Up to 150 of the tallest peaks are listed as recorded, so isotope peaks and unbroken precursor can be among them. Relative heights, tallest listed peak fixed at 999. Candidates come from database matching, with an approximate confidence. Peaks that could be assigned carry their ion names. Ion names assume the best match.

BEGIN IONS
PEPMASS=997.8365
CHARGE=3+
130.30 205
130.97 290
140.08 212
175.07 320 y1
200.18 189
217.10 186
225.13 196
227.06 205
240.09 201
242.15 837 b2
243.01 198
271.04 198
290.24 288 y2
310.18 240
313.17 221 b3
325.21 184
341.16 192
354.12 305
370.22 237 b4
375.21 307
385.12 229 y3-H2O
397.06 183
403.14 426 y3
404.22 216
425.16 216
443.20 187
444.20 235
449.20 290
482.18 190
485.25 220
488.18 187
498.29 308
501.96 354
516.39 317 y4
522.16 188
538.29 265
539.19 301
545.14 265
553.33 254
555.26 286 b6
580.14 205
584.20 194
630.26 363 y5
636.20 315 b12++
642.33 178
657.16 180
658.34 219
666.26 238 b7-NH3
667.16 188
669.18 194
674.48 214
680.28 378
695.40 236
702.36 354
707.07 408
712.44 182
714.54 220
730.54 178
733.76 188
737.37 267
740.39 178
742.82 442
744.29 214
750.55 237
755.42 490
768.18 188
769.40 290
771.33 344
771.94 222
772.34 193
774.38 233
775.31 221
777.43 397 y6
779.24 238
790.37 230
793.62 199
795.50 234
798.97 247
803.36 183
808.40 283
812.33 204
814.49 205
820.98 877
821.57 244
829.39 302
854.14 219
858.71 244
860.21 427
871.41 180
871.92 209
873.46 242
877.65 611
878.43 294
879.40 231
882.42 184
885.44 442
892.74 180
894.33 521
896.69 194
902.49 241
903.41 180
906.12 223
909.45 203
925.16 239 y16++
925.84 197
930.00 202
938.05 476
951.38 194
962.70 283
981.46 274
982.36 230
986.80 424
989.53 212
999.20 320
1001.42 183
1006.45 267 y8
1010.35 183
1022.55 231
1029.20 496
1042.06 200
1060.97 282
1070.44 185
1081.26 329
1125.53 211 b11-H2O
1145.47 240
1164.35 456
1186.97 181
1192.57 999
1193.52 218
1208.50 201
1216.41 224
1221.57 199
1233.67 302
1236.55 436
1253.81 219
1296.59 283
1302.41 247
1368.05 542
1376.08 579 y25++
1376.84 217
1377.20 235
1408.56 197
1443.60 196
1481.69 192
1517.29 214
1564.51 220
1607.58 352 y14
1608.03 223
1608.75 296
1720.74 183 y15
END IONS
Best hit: LQAGNAQAFNQKIAESEGQQTFNILDR [0.99]
Modifications: none | Calculated mass: 2990.4846 Da | Mass error: +1.0 ppm | Cleavages seen: 14 of 26 | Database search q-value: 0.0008 | Protein: Carbohydrate-selective porin OprB (Tery_1234, Q116J0) | Position in protein: 287-313 | Order taken from the database: L1-Q2, N5-A6, Q7-Q11, A14-Q19, Q20-T21

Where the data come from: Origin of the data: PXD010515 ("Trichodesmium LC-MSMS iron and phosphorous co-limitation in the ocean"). The biological source of the sample is Trichodesmium erythraeum IMS101. Sample conditions: strain: IMS101. Protease used: trypsin. Acquisition was done on Orbitrap Fusion. Fragments were measured at unit resolution, so match them within 0.5 m/z.